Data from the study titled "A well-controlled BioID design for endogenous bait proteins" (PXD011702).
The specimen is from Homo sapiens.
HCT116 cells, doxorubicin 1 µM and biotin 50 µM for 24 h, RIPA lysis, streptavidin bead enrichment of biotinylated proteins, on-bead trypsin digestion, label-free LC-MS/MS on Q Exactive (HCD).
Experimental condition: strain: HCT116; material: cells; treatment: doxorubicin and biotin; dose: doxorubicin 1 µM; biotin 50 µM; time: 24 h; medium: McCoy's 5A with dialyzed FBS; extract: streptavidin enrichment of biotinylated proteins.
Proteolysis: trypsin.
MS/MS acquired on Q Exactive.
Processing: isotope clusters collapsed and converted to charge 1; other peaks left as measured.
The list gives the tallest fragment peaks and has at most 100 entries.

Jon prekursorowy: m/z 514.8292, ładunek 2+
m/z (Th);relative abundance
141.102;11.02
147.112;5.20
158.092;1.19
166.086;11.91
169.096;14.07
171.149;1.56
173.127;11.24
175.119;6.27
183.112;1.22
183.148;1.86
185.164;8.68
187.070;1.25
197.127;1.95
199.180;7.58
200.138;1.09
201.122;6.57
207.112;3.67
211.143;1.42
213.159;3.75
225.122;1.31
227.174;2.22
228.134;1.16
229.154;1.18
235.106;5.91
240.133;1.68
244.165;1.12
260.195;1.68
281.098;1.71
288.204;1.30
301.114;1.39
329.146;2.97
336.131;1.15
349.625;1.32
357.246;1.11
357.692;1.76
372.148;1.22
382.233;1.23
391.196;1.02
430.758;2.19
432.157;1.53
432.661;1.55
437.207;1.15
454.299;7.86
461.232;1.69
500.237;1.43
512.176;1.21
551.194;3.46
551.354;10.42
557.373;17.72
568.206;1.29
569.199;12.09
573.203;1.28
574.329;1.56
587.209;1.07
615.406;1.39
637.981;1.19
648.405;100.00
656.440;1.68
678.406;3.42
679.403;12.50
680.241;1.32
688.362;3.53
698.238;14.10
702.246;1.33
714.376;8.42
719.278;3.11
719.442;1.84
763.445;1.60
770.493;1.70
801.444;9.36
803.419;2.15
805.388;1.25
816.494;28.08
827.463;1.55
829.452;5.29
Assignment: LVPAPPPPLK
Est. probability: 0.99
Modifications: none
Precursor mass error: +0.8 ppm
Intensity explained: 49%
Cleavages seen: 8 of 9
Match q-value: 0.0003
Protein match: 7SK snRNA methylphosphate capping enzyme (MEPCE, Q7L2J0)
Protein's organism: Homo sapiens
Residues whose order the peaks leave open: L1-V2
Fragment annotation: int PA-CO at 141.102 | y1 at 147.112 | int PA at 169.096 | int PL-CO at 183.148 | a2 at 185.164 | int VP at 197.127 | int PL at 211.143 | b2 at 213.159 | y2 at 260.195 | y3 at 357.246 | y4 at 454.299 | y5 at 551.354 | y6 at 648.405 | y7 at 719.442 | y8 at 816.494